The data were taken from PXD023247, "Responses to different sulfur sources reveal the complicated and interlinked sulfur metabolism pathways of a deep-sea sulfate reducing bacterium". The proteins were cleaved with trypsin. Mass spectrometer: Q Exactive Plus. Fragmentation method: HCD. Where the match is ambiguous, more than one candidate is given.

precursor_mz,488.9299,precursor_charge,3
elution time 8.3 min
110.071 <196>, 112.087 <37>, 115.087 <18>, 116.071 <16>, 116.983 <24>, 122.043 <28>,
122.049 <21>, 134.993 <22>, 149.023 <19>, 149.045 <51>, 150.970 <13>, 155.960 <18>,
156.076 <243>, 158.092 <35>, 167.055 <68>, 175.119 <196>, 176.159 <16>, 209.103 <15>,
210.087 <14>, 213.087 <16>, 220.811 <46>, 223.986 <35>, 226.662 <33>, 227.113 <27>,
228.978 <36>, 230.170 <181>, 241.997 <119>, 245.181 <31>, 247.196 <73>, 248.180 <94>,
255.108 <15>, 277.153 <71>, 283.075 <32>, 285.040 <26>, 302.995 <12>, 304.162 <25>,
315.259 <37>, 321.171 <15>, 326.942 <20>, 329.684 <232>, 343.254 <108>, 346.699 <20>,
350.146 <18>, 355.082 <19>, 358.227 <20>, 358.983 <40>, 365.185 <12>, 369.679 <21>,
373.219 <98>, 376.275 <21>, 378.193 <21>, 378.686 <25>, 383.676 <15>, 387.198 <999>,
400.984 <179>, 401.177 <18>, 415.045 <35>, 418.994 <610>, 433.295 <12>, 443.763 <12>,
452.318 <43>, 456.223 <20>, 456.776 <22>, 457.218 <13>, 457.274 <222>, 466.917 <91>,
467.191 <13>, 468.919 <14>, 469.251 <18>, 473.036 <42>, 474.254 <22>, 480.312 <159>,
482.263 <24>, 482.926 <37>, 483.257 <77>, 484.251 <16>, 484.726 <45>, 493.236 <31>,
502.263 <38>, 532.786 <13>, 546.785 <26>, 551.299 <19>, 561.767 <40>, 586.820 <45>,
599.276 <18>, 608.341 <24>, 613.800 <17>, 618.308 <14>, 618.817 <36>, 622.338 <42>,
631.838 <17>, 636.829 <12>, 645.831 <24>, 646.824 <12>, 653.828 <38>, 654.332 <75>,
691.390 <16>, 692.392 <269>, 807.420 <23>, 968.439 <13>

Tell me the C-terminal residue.
Arginine, written R.

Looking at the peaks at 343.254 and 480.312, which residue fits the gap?
The gap equals 137.058 and corresponds to histidine (H), which has a residue mass of 137.059.

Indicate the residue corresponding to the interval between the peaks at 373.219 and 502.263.
Taking the difference yields 129.044, in agreement with glutamate (E), residue mass 129.043.

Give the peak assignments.
175.12 → y1 +R
373.22 → y3 +PT
502.26 → y4 +E
329.68 → y5^2+ +R
387.20 → y6^2+ +D
493.24 → y8^2+ +PD
561.77 → y9^2+ +H
343.25 → b1 +(tmt)-L
480.31 → b2 +H
692.39 → b4 +PD
346.70 → b4^2+
807.42 → b5 +D
482.26 → b6^2+ +R
546.79 → b7^2+ +E
645.83 → b9^2+ +PT
158.09 → y1-NH3
484.25 → y4-H2O
321.17 → y5-NH3^2+
378.19 → y6-H2O^2+
378.69 → y6-NH3^2+
968.44 → y8-NH3
484.73 → y8-NH3^2+
636.83 → b9-H2O^2+
315.26 → a1
452.32 → a2
482.93 → p-H2O^3+
483.26 → p-NH3^3+
213.09 → int. PD
350.15 → int. HPD
401.18 → int. DRE
110.07 → imm. H
112.09 → imm. R-NH3
230.17 → intact tag

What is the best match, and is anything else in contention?
(tmt)-LHPDDREPTR (99%)

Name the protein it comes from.
Sensory/regulatory protein RpfC (DQK91_15265, A0A6P1ZDP1), residues 1425 to 1434 (shared; other genes: 1).

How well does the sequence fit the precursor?
That is an error of -0.3 ppm, since the calculated m/z is 488.9301.